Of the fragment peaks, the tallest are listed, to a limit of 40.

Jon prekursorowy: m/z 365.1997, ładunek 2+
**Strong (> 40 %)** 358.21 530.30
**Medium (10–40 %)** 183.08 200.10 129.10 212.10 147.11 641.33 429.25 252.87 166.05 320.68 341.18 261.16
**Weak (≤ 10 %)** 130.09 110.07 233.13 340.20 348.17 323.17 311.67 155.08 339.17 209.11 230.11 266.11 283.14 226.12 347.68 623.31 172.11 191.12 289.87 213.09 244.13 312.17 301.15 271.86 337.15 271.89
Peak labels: 147.11 [y1 +K], 261.16 [y2 +N], 358.21 [y3 +P], 429.25 [y4 +A], 530.30 [y5 +T], 200.10 [b2 +AQ], 301.15 [b3 +T], 129.10 [y1-H2O], 130.09 [y1-NH3], 244.13 [y2-NH3], 340.20 [y3-H2O], 341.18 [y3-NH3], 641.33 [y6-NH3], 320.68 [y6-H2O^2+], 183.08 [b2-NH3], 283.14 [b3-H2O], 172.11 [a2], 212.10 [int. PN], 230.11 [int. QT]
Putative peptide: AQTAPNK, secure, 99%
Molecular formula: C30H52N10O11
Error: +4.3 ppm
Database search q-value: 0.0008
Order taken from the database: A1-Q2

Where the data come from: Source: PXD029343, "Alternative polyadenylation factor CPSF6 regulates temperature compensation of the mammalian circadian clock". The sample material stems from Homo sapiens. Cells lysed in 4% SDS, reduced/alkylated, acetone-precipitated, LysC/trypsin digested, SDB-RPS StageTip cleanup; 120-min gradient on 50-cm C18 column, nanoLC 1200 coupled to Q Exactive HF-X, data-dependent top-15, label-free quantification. Experimental condition: strain: U-2 OS; material: cells. Digestion: trypsin. Acquired with HCD fragmentation.